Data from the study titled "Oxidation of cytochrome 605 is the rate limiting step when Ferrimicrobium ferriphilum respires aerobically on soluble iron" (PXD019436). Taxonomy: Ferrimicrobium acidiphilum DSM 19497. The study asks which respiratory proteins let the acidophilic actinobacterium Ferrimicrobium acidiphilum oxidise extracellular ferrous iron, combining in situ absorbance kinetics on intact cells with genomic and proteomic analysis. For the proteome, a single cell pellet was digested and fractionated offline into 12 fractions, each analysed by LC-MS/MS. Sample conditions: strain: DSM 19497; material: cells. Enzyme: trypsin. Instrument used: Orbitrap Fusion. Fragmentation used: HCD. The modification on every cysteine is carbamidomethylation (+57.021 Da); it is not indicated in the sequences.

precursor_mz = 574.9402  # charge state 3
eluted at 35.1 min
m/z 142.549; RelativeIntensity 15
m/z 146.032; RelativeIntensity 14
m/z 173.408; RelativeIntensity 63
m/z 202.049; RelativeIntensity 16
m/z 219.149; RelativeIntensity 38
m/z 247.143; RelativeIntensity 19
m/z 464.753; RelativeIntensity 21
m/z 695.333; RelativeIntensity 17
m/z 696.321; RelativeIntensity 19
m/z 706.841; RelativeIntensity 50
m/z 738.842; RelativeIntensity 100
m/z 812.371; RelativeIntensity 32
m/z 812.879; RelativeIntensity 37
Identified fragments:
  219.149 a2
  247.143 b2
  695.333 y10++
  706.841 y11-CH4SO++
  738.842 y11++
  812.371 y12++
  812.879 y12++ 13C
Peptide call: VFSWM[Oxidation]EWPDRPTR
Certainty: fairly high
PTMs: oxidation on M5; Organism: Ferrimicrobium acidiphilum; Neutral mass: 1721.799 Da; Order not fixed by the main ion series: W4-R13